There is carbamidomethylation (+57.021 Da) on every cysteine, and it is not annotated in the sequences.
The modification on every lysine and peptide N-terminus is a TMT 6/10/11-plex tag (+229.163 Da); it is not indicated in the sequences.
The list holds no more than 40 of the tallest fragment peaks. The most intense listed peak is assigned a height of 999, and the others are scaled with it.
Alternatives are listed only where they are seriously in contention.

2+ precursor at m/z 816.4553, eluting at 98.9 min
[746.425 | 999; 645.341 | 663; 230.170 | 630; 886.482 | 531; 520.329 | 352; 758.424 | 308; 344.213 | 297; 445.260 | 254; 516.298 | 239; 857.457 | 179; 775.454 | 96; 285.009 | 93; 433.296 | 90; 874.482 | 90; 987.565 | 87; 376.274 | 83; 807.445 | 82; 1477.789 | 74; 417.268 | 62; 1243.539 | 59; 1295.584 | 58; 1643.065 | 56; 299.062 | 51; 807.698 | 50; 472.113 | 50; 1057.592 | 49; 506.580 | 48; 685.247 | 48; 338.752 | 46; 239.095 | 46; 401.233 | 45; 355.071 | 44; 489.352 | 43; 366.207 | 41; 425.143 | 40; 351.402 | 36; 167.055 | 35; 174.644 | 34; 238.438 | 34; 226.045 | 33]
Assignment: NTAELQPESGK (very high, 99%)
Mods: only the fixed ones
Molecular formula: C64[13C]8H120N16[15N]2O24
Precursor error: +1.7 ppm
Matched intensity: 80%
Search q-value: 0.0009
From protein: Protein phosphatase 1G (PPM1G, O15355)
Location: 509-519
Species: Homo sapiens
Order not shown by the fragments: P7-E8
Fragment matches:
230.170	cleaved tag
344.213	b1
376.274	y1
417.268	a2
433.296	y2
445.260	b2
516.298	b3
520.329	y3
645.341	b4
746.425	y5
758.424	b5
807.445	parent-H2O 2+
857.457	y6-NH3
874.482	y6
886.482	b6
987.565	y7

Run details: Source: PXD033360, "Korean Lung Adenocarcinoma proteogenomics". Sample: Homo sapiens. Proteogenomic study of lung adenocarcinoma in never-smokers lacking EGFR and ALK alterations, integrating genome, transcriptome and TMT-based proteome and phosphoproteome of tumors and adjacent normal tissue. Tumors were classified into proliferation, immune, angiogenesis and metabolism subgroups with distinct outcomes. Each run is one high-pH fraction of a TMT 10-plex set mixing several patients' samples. Experimental condition: material: lung tissue; clinical group: never-smoker lung adenocarcinoma without EGFR or ALK alteration; extract: tryptic peptides, high-pH reversed-phase fraction, global proteome; fraction: 2. Enzymatic digestion was performed using trypsin. Which instrument and fragmentation? Q Exactive and HCD.